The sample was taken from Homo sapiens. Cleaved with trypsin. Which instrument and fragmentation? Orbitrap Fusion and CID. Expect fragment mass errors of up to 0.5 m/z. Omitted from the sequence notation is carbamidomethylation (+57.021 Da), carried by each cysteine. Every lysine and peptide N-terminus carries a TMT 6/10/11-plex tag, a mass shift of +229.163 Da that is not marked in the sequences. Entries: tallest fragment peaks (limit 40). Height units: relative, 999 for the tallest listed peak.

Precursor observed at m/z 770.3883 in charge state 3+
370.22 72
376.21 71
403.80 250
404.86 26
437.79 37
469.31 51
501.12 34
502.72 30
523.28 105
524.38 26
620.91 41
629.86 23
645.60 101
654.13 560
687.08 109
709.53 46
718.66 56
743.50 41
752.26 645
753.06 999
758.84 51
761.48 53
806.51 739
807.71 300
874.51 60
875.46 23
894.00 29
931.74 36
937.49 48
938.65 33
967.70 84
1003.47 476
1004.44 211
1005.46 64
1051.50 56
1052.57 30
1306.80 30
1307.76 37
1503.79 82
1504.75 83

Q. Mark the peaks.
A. 806.51 [y4], 752.26 [b12²⁺], 654.13 [y9²⁺], 1003.47 [b7], 807.71 [y4 13C], 403.80 [y4²⁺], 1004.44 [b7 13C], 687.08 [b11²⁺], 523.28 [y2], 967.70 [b15²⁺], 1504.75 [b12 13C], 1503.79 [b12], 376.21 [y1], 874.51 [b6], 1051.50 [y6], 718.66 [y10²⁺], 761.48 [b5], 469.31 [y5²⁺], 937.49 [y5], 709.53 [y3], 620.91 [b10-H2O²⁺], 938.65 [y5 13C], 1052.57 [y6 13C], 1306.80 [y9], 894.00 [b14²⁺], 524.38 [y2 13C], 629.86 [b10²⁺], 875.46 [b6 13C]

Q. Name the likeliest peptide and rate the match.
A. NGDNMLEPSANMPWFK (confident, 99%)

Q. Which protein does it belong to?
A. Elongation factor 1-alpha 1 (EEF1A1, P68104), residues 197 to 212; it is shared, with other genes numbering 1.

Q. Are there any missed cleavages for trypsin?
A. No.

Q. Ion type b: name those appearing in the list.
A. b5, b6, b7, b10, b11, b12, b14 and b15.